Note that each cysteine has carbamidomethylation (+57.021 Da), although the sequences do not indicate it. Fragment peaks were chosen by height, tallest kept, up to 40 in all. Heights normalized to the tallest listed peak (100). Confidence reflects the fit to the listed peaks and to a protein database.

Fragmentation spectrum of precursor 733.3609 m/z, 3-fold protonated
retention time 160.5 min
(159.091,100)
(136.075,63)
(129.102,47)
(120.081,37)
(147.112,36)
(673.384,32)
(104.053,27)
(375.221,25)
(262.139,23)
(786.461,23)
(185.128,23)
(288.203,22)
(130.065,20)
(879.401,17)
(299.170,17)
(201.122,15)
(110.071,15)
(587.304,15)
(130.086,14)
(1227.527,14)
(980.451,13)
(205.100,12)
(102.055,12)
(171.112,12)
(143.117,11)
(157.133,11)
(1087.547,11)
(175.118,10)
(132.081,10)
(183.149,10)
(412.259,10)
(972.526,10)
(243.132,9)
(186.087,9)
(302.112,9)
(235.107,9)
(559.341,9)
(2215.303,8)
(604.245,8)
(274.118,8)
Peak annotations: 147.112 -> y1+ +K; 262.139 -> y2+ +D; 375.221 -> y3+ +L; 559.341 -> y5+ +AL; 673.384 -> y6+ +N; 786.461 -> y7+ +L; 587.304 -> b5+; 879.401 -> b7+ +YE; 980.451 -> b8+ +T; 129.102 -> y1-H2O+; 130.086 -> y1-NH3+; 157.133 -> internal-AL-CO; 185.128 -> internal-AL; 186.087 -> internal-NA; 243.132 -> internal-IE; 274.118 -> internal-DW-CO; 299.170 -> internal-LNA; 302.112 -> internal-DW; 102.055 -> imm E; 104.053 -> imm M; 136.075 -> imm Y; 159.091 -> imm W
ID: KIETDYETMDWLNALLDK (near certain)
Mods: none; Chemical formula: C98H152N22O33S; Theoretical neutral mass: 2197.0613 Da; Precursor error: -0.2 ppm; Explained intensity: 69%; Bond coverage: 9 of 17; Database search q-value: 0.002; Source protein: Tricalbin (DASC09_034770, A0AAV5QNH8); Residues: 174-191; Neutral mass: 2197.061 Da

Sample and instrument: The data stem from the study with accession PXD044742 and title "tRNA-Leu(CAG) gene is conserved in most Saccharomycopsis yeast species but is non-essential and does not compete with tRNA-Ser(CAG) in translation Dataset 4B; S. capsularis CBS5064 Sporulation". The analysed material came from Saccharomycopsis capsularis. The study asks whether the conserved tRNA-Leu(CAG) gene of Saccharomycopsis yeasts causes CUG codons to be read as leucine as well as serine, particularly in meiosis and sporulation genes. This dataset holds shotgun proteomics of sporulating Saccharomycopsis capsularis strain CBS 5064 cultures, searched for CUG-site amino acid identity. Conditions of this sample: strain: CBS 5064; material: cells; treatment: sporulation conditions; medium: YM agar; time: 24 days at 25 °C. Peptides were generated by digestion with trypsin. MS/MS on Q Exactive, fragmentation by HCD.